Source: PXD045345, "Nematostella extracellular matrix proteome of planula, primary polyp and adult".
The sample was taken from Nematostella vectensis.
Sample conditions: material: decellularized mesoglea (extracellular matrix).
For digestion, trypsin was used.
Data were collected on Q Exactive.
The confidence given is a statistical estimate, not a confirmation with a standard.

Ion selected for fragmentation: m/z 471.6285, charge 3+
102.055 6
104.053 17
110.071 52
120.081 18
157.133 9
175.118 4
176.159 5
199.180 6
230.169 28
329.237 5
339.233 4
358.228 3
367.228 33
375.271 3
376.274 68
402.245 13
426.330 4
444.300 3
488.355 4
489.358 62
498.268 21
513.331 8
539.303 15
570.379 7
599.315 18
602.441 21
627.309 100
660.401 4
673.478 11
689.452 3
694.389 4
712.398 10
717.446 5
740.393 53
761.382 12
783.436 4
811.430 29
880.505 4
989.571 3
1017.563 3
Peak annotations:
376.274 → y1 +K[+229.1629]
489.358 → y2 +I
602.441 → y3 +I
673.478 → y4 +A
367.228 → b1 +[+229.1629]-H
498.268 → b2 +M
627.309 → b3 +E
740.393 → b4 +L
811.430 → b5 +A
339.233 → a1
599.315 → a3
712.398 → a4
783.436 → a5
102.055 → E immonium
104.053 → M immonium
110.071 → H immonium
230.169 → whole tag
Top hit: [+229.1629]-HMELAIIK[+229.1629]
Certainty: 0.99
Runners-up: none
Elemental formula: C59[13C]8H115N13[15N]2O15S
Mass error: +0.7 ppm
Matched intensity: 79%
Cleavages seen: 7 of 7
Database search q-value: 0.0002
Protein: Uncharacterized protein (NEMVEDRAFT_v1g229200, A7S1T2)
Protein positions: 191-198
Measured neutral mass: 1411.864 Da